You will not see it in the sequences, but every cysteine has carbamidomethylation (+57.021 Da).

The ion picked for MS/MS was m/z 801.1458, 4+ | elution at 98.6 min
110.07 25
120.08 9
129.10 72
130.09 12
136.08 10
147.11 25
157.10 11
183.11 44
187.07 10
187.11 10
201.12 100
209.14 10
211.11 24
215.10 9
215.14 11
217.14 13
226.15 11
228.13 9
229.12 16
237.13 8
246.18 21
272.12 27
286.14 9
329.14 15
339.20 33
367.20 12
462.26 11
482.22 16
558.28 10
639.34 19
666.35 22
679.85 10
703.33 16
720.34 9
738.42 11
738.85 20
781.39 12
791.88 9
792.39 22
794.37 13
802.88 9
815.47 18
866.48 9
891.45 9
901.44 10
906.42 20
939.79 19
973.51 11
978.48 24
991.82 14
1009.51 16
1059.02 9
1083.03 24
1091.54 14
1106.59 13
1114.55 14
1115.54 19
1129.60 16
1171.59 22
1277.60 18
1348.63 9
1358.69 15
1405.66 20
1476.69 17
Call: EVGVDVNFPKVEANVQAGAGEGKWEESEVK (near certain)
Formula: C140H217N37O49 | Error: -2.7 ppm | Intensity explained: 62% | Bond coverage: 17 of 29 | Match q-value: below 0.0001 | Protein match: AHNAK nucleoprotein (Ahnak, E9Q616) | Residues: 5450-5479 | Species: Mus musculus | Measured neutral mass: 3200.554 Da
Interpreted peaks:
y1	147.11
y2	246.18
y4	462.26
y6	720.34
y7	906.42
y9	1091.54
y11	1277.60
y12	1348.63
y13	1405.66
y13++	703.33
y14	1476.69
y14++	738.85
y15++	802.88
y20++	1059.02
y22++	1171.59
y22+++	781.39
y25+++	901.44
y26+++	939.79
y28+++	991.82
b2	229.12
b3	286.14
y1-H2O	129.10
y1-NH3	130.09
y15-NH3++	794.37
y21-NH3++	1114.55
b2-H2O	211.11
b4-H2O	367.20
b5-H2O	482.22
a2	201.12
internal VG	157.10
internal GE	187.07
internal VD-CO	187.11
internal VD	215.10
internal PK	226.15
internal VQ	228.13
internal GVD	272.12
internal DVN	329.14
imm F	120.08

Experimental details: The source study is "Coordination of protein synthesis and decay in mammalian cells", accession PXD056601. The sample was taken from Mus musculus. Protein cleavage by trypsin. Acquired on Orbitrap Exploris 480 with HCD.